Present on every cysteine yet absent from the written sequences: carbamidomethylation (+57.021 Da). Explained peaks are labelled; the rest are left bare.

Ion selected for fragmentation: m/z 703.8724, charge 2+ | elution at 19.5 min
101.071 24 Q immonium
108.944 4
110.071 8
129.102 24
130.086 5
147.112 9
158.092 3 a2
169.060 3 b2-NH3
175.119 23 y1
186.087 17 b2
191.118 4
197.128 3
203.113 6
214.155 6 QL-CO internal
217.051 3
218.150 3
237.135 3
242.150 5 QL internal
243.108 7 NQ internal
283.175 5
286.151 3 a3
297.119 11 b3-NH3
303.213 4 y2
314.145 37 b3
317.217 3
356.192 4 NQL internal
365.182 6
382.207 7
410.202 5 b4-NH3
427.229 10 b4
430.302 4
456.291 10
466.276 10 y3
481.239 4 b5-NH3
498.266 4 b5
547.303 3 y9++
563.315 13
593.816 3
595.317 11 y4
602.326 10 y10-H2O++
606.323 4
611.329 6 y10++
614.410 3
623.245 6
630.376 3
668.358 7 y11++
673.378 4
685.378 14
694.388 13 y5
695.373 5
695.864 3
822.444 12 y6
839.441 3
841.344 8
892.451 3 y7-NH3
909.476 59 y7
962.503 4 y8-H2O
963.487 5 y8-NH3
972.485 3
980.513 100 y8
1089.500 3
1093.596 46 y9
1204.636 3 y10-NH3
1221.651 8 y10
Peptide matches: {"ANQLASQVEYKR": "confident, 99%"}
PTMs: none
Elemental formula: C60H99N19O20
Calculated monoisotopic mass: 1405.7314 Da
Cleavages seen: 11 of 11
Protein match: Nebulin-related-anchoring protein (NRAP, Q86VF7)
Position in protein: 184-195
Stretches of unproven order: none

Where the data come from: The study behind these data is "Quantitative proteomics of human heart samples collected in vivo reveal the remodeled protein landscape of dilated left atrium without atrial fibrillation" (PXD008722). Species of origin: Homo sapiens. Sample details: material: right atrium biopsy; clinical group: mitral valve regurgitation; fraction: 3. Digestion of the proteins employed trypsin. Precursors were fragmented using HCD; instrument: Q Exactive.